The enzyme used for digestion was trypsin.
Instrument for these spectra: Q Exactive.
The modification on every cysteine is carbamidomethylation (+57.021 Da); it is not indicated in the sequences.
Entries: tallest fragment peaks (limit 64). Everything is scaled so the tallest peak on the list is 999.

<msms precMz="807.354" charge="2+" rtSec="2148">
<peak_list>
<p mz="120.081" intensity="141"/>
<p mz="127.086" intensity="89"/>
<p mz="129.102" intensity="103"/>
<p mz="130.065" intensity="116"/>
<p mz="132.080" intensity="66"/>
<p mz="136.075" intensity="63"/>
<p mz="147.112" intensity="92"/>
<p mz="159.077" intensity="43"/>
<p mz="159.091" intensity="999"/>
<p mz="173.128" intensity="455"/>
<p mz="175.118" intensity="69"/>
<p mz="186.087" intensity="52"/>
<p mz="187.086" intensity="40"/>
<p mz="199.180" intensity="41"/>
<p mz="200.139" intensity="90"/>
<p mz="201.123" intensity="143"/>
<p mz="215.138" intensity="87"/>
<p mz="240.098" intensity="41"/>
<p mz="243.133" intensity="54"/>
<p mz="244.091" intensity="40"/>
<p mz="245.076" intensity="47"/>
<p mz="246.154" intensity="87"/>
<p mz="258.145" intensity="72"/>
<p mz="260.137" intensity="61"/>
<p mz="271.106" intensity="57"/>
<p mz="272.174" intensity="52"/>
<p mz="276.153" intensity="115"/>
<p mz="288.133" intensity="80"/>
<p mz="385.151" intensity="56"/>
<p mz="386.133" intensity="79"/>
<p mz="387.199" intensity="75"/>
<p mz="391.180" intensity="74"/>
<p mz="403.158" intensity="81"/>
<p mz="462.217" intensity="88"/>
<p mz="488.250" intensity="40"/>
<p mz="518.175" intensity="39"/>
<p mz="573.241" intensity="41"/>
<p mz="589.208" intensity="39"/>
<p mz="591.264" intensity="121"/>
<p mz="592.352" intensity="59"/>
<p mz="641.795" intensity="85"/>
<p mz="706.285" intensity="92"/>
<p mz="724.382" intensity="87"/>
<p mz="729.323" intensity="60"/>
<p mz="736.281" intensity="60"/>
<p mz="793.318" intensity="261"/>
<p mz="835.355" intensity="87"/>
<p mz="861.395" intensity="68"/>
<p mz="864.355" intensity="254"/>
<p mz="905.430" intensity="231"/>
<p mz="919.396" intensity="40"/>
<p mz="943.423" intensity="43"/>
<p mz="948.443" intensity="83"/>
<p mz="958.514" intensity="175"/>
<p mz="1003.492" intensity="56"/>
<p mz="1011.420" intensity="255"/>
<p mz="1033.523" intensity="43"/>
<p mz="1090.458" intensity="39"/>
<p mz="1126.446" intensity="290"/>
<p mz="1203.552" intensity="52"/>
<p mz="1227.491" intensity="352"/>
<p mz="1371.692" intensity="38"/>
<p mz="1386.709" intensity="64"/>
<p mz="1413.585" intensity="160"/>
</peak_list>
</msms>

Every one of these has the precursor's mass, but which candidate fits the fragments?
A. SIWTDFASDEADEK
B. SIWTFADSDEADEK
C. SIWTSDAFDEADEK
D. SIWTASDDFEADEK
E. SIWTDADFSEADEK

A, peptide SIWTDFASDEADEK. Matching the b and y ions to the spectrum gives 15 for A, 13 for B, 12 for C, 11 for D and 12 for E.

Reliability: 99%
Peaks accounted for: 120.08: Imm-F | 129.10: y1-H2O | 147.11: y1 | 159.08: internal AS | 159.09: Imm-W | 173.13: a2 | 201.12: b2 | 245.08: internal DE | 258.15: y2-H2O | 260.14: internal WT-CO | 276.15: y2 | 288.13: internal WT | 385.15: internal WTD-H2O | 387.20: b3 | 391.18: y3 | 403.16: internal WTD | 462.22: y4 | 488.25: b4 | 573.24: y5-H2O | 591.26: y5 | 706.29: y6 | 793.32: y7 | 864.36: y8 | 1011.42: y9 | 1126.45: y10 | 1227.49: y11 | 1413.59: y12